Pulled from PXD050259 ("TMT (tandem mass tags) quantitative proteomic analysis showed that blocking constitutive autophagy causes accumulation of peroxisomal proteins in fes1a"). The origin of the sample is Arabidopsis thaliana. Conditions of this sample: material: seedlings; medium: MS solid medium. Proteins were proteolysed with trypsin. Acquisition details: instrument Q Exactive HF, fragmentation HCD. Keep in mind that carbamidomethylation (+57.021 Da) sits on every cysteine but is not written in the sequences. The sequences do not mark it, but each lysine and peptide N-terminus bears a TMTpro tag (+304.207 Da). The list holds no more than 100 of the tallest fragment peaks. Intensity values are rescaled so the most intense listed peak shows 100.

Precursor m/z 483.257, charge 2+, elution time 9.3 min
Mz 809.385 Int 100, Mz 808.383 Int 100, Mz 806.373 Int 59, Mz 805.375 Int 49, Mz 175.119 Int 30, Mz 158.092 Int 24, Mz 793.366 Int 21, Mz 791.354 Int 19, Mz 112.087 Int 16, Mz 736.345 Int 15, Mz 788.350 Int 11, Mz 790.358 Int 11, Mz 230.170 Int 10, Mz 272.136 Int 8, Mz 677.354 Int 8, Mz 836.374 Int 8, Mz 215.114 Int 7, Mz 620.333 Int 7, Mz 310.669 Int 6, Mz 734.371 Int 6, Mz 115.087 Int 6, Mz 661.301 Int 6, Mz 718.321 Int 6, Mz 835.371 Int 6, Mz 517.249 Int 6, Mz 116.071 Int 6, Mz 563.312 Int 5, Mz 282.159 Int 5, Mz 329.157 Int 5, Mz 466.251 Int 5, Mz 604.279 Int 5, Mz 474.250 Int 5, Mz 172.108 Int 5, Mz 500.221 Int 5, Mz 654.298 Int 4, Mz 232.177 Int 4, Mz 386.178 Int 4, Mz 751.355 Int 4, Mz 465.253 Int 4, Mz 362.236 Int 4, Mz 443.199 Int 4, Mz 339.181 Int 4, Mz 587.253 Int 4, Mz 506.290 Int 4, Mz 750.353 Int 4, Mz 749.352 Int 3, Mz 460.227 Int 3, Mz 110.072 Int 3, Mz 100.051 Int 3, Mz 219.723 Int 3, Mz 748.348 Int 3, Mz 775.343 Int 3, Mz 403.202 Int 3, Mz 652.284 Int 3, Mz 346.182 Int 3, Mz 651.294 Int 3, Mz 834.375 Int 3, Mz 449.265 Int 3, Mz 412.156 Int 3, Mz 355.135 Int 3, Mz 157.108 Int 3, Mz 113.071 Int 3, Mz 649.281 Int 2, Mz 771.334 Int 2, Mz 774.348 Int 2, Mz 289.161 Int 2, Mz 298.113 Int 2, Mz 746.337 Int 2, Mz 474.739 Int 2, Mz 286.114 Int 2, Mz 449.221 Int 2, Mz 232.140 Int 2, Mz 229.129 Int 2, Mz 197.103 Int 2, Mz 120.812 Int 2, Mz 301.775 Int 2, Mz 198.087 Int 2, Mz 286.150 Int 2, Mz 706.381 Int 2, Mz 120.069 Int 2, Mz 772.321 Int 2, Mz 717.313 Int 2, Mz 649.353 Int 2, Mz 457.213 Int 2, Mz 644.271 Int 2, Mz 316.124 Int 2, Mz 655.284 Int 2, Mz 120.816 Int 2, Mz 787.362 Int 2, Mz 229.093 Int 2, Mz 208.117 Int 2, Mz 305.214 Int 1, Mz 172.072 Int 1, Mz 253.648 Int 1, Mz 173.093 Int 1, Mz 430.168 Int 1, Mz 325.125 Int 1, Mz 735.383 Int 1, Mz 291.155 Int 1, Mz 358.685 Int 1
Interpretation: GSGGGGGGR
P(correct): 99%
Close rivals: none found
PTMs: only the fixed ones
Theoretical neutral mass: 964.5011 Da
Order taken from the database: none
Identified fragments: 112.087 = imm(R-17), 157.108 = y1-18, 158.092 = y1-17, 172.072 = int. GGG, 175.119 = y1, 215.114 = y2-17, 229.093 = int. GGGG, 232.140 = y2, 272.136 = y3-17, 289.161 = y3, 305.214 = cleaved tag, 329.157 = y4-17, 346.182 = y4, 362.236 = b1, 386.178 = y5-17, 403.202 = y5, 443.199 = y6-17, 449.265 = b2, 460.227 = y6, 474.250 = parent-18^2, 474.739 = parent-17^2, 500.221 = y7-17, 506.290 = b3, 517.249 = y7, 563.312 = b4, 587.253 = y8-17, 604.279 = y8, 620.333 = b5, 677.354 = b6, 706.381 = a7, 734.371 = b7